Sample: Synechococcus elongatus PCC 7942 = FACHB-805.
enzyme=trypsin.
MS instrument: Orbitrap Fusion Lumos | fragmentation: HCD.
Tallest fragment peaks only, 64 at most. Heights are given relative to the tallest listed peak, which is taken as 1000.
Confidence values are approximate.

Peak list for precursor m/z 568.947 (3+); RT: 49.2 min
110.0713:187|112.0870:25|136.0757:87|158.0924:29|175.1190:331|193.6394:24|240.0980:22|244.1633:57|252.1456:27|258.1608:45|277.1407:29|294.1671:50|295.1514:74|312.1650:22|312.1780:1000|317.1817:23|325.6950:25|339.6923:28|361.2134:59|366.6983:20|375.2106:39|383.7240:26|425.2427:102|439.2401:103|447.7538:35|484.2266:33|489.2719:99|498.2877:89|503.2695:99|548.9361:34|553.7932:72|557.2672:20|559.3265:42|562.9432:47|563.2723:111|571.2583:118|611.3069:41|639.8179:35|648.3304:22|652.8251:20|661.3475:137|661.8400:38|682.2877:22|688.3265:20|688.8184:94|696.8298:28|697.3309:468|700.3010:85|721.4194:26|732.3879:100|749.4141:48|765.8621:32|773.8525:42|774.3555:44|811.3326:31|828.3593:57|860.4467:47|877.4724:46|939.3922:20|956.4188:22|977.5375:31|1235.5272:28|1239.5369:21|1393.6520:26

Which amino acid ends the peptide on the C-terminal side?
R, that is, arginine.

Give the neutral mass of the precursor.
Neutral mass: 1703.819 Da; formula: (m/z − 1.00728) × 3.

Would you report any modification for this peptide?
The answer is yes: a TMT 6/10/11-plex tag on the N-terminus.

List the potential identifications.
[+229.1629]-REYAQQESGDHR
Confidence: very strong

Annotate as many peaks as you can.
imm. H (110.0713); imm. R-NH3 (112.0870); imm. Y (136.0757); y1-NH3 (158.0924); y1 (175.1190); b1²⁺ (193.6394); b2²⁺ (258.1608); y2-H2O (294.1671); y2-NH3 (295.1514); y2 (312.1780); b3²⁺ (339.6923); b4-NH3²⁺ (366.6983); b4²⁺ (375.2106); b5²⁺ (439.2401); y4 (484.2266); b2-NH3 (498.2877); b6²⁺ (503.2695); precursor-H2O³⁺ (562.9432); precursor-NH3³⁺ (563.2723); y5 (571.2583); b8²⁺ (611.3069); b9²⁺ (639.8179); b3-NH3 (661.3475); y6-H2O (682.2877); b10-H2O²⁺ (688.3265); b10-NH3²⁺ (688.8184); b10²⁺ (697.3309); y6 (700.3010); a4 (721.4194); b4-NH3 (732.3879); b4 (749.4141); b11²⁺ (765.8621); y7-NH3 (811.3326); y7 (828.3593); b5-NH3 (860.4467); b5 (877.4724); y8-NH3 (939.3922); y8 (956.4188); b10 (1393.6520)